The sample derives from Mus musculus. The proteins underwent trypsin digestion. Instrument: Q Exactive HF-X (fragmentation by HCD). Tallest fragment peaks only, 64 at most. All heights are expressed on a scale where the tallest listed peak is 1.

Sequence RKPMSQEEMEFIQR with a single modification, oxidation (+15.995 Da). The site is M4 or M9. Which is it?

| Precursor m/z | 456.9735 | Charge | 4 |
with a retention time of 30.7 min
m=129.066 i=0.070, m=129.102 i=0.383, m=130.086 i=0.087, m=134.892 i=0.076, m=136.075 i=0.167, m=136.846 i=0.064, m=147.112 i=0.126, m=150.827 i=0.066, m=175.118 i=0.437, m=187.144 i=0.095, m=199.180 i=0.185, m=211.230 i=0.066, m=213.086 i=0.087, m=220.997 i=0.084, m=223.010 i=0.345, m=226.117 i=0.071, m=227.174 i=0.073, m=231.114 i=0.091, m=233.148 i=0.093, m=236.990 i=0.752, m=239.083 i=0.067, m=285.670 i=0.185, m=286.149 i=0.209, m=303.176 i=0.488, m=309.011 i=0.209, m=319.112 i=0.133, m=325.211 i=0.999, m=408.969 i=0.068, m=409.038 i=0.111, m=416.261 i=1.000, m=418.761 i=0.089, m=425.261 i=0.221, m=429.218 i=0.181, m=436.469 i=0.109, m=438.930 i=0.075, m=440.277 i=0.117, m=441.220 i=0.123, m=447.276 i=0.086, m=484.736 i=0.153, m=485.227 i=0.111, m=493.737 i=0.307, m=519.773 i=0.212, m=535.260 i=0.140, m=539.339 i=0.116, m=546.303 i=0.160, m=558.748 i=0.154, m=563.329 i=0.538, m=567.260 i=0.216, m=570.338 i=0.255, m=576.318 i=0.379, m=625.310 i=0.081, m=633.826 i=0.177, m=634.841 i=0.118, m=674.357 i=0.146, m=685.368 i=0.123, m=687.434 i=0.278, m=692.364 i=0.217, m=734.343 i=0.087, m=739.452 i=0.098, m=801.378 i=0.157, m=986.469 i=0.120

The modification must be on M9, not on M4, to fit b7^2 at 429.218, b8^2 at 493.737 and b8 at 986.469. It is on M9, making the peptide RKPMSQEEM[+15.9949]EFIQR.

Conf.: firm, 99%
Peak assignments:
* 175.12 = y1
* 286.15 = y2-NH3
* 303.18 = y2
* 416.26 = y3
* 429.22 = b7^2
* 485.23 = b8-NH3^2
* 493.74 = b8^2
* 546.30 = y4-NH3
* 558.75 = b9-NH3^2
* 563.33 = y4
* 567.26 = b9^2
* 674.36 = y5-H2O
* 692.36 = y5
* 986.47 = b8